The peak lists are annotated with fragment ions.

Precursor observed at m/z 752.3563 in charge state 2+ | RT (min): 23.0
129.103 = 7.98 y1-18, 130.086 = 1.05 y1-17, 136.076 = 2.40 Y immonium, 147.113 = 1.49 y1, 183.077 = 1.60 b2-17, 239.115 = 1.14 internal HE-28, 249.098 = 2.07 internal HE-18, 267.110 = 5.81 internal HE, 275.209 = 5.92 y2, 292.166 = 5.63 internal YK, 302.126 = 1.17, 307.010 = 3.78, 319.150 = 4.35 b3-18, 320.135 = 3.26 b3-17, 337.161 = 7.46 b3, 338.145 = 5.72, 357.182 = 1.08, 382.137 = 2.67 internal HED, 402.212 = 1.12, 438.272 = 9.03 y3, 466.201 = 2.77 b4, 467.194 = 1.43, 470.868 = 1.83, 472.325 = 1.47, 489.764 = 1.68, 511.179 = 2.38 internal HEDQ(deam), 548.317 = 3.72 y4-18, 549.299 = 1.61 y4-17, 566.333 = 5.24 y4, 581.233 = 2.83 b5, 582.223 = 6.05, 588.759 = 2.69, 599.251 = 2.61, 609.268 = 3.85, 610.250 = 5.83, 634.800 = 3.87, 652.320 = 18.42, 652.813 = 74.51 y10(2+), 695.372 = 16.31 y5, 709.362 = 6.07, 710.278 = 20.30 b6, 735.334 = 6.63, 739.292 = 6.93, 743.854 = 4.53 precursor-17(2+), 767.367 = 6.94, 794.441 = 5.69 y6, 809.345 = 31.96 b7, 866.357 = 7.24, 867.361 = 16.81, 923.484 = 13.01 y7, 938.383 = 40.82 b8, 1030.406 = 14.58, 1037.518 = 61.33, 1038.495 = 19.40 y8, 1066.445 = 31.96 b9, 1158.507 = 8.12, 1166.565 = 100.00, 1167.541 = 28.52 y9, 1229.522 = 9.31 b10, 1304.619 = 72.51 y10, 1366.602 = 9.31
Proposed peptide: AQHEDQ(deam)VEQYKK
Chance of being right: 99%
Alternatives: none close
Mods: deamidation on Q6 | Chemical formula: C64H98N18O24 | Calculated mass: 1502.7001 Da | Share of listed intensity explained: 59% | Cleavages seen: 10 of 11 | Protein: Prelamin-A/C (LMNA, P02545) | Residues: 250-261 | Neutral mass: 1502.698 Da

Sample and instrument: The sample material stems from Homo sapiens. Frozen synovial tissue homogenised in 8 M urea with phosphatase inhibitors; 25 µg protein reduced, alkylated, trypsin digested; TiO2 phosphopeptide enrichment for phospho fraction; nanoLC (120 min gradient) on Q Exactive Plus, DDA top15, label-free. Conditions of this sample: material: synovial tissue biopsy; clinical group: rheumatoid arthritis, myeloid pathotype; treatment: none (treatment-naive); extract: total proteome. Digestion protease: trypsin.